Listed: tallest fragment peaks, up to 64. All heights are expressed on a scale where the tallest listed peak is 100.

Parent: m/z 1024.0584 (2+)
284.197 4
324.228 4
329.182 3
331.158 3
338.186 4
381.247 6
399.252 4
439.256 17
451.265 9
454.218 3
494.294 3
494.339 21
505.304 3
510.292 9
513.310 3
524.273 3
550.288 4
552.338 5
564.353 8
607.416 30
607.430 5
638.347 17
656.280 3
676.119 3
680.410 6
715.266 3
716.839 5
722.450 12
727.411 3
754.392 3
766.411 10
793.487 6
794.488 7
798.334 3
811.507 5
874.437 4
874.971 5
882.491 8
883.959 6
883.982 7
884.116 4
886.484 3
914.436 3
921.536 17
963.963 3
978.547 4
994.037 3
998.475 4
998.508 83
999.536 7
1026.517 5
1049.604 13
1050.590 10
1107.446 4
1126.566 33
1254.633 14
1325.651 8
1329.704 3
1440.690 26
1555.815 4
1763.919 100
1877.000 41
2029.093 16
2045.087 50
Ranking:
1. AVLPLLDAQQPC(pam)YLLYR: 0.99
Elemental formula: C95H151N23O25S | Calculated monoisotopic mass: 2046.0972 Da | Mass error: +2.5 ppm | Species: Homo sapiens | Neutral mass: 2046.102 Da
Assigned peaks: 284.197: b3, 324.228: int(LPL), 338.186: y2, 381.247: b4, 439.256: int(PLLD), 451.265: y3, 494.339: b5, 510.292: int(PLLDA), 564.353: y4, 607.416: b6, 638.347: int(PLLDAQ), 722.450: b7, 727.411: y5, 793.487: b8, 921.536: b9, 998.508: y7, 1049.604: b10, 1126.566: y8, 1254.633: y9, 1325.651: y10, 1440.690: y11, 1763.919: y14, 1877.000: y15

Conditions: Derived from Homo sapiens. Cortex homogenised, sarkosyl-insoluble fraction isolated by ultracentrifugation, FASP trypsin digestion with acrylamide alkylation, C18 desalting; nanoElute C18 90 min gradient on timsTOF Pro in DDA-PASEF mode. The sample: material: cerebral cortex; clinical group: chronic traumatic encephalopathy; extract: sarkosyl-insoluble fraction. Proteins were subjected to digestion with trypsin. The mass spectrometer was timsTOF Pro.